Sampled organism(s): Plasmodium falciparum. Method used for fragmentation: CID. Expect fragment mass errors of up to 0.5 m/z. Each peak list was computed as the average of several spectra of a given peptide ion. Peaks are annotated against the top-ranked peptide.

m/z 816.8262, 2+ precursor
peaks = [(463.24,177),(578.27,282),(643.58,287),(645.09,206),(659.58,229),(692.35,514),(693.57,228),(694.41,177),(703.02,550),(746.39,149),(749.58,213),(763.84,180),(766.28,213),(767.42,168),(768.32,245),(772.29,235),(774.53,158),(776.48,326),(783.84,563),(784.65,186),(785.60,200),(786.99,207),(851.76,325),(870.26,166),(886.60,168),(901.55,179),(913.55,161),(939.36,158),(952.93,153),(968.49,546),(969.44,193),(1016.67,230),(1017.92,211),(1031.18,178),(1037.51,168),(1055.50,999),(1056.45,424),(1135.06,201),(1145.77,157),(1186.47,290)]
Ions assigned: 463.24 is y3 | 578.27 is y4 or b5 | 659.58 is y10++ | 692.35 is y5 | 703.02 is y11++ | 968.49 is y7 | 969.44 is y7 isotope | 1037.51 is b9-H2O or y8-H2O | 1055.50 is y8 | 1056.45 is y8 isotope | 1186.47 is y9
Interpretation: DISMMSFENDQC[Carbamidomethyl]R
P(correct): 0.99
Mods: carbamidomethylation on C12; Calculated monoisotopic mass: 1631.6378 Da; Share of listed intensity explained: 41%; Bond coverage: 7 of 12; Order not shown by the fragments: D1-I2, F7-E8, N9-D10, Q11-R13